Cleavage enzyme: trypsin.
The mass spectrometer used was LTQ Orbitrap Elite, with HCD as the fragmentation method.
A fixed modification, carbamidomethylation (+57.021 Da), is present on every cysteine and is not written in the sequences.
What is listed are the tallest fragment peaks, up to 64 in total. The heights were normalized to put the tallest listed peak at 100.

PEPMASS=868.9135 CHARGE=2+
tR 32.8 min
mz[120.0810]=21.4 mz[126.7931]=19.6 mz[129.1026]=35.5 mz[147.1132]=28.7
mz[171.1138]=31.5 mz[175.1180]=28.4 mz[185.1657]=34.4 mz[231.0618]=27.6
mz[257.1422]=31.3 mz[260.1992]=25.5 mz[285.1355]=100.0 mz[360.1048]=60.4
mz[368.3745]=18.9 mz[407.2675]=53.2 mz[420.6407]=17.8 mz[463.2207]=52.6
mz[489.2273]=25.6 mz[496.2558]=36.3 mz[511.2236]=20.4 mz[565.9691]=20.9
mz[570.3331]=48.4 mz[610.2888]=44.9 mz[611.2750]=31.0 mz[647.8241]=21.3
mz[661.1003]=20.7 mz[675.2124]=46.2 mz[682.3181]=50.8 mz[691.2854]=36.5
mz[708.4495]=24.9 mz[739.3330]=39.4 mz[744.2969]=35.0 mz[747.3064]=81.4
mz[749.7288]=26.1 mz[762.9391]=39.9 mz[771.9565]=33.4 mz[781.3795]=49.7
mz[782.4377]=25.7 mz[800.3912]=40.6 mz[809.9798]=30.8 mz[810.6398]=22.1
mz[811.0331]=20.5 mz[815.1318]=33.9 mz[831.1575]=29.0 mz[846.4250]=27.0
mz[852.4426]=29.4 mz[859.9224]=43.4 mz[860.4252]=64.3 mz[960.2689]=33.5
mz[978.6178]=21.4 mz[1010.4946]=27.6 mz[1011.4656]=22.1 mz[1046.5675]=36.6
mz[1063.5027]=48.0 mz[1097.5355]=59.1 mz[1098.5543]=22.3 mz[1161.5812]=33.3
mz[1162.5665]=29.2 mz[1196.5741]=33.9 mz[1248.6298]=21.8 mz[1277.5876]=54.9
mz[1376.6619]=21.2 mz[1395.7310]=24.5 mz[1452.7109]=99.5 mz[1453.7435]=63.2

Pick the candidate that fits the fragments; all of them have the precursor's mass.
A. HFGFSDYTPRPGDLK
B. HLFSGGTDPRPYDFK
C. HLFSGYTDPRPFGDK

It's A: HFGFSDYTPRPGDLK.

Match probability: 90%
Peak labels: 120.0810 F immonium, 129.1026 y1-18, 147.1132 y1, 257.1422 a2, 260.1992 y2, 285.1355 b2, 489.2273 b4, 691.2854 b6, 739.3330 b13(2+), 782.4377 y7, 800.3912 y14(2+), 859.9224 precursor-18(2+), 860.4252 precursor-17(2+), 1046.5675 y9, 1161.5812 y10, 1248.6298 y11, 1452.7109 y13